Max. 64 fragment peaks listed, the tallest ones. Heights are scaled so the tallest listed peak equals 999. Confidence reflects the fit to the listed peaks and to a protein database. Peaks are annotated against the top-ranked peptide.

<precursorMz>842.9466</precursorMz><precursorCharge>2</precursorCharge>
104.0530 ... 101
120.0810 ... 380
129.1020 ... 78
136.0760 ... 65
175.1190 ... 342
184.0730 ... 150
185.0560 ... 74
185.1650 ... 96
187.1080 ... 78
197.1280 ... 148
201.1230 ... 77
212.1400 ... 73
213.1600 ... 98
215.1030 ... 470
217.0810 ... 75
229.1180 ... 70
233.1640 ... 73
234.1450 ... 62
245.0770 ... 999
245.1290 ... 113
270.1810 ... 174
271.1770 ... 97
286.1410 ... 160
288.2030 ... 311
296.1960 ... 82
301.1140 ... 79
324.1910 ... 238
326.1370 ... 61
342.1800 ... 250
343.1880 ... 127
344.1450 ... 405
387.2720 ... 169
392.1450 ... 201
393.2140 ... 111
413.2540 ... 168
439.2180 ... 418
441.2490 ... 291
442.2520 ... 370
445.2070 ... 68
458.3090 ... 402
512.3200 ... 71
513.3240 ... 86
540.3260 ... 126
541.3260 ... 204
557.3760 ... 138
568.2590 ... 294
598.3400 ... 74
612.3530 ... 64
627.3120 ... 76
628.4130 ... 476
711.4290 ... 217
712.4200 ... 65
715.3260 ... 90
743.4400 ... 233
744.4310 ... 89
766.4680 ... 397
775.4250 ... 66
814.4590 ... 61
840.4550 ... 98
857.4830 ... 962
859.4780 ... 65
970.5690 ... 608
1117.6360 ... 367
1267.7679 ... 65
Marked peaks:
mz,ion
120.0810,imm(F)
175.1190,y1+
185.1650,int IV-CO
187.1080,int VD-CO
197.1280,a2+
213.1600,int IV
215.1030,int VD
217.0810,int DE-CO
245.0770,int DE
270.1810,int VAV
271.1770,y2-NH3+
286.1410,int DAV
288.2030,y2+
296.1960,a3+
301.1140,int NDA
324.1910,b3+
326.1370,int VDE-H2O
344.1450,int VDE
387.2720,y3+
392.1450,int DEF
439.2180,b4+
458.3090,y4+
557.3760,y5+
568.2590,b5+
628.4130,y6+
715.3260,b6+
743.4400,y7+
840.4550,y8-NH3+
857.4830,y8+
970.5690,y9+
1117.6360,y10+
Matches:
#1 (-17.03)-QIVDEFINDAVAVIR (prob. 99%)
Elemental formula: C76H121N19O24 | Precursor error: -2.7 ppm | Explained intensity: 68% | Protein match: Oxidoreductase (NCU09931, F5H9K1) | Order not fixed by the main ion series: Q1-V3

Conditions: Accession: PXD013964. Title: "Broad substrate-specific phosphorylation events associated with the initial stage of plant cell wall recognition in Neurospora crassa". The sample is from Neurospora crassa. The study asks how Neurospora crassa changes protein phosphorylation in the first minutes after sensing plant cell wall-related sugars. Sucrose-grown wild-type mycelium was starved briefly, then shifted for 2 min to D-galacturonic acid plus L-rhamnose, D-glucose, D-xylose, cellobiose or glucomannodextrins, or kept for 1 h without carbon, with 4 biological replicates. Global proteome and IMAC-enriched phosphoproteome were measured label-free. Recorded for this sample: strain: FGSC 2489; genotype: wild type; medium: Vogel's salts, pre-grown on 2% sucrose; treatment: glucomannodextrins; dose: 2 mM; time: 2 minute. enzyme=trypsin. Instrument: Q Exactive.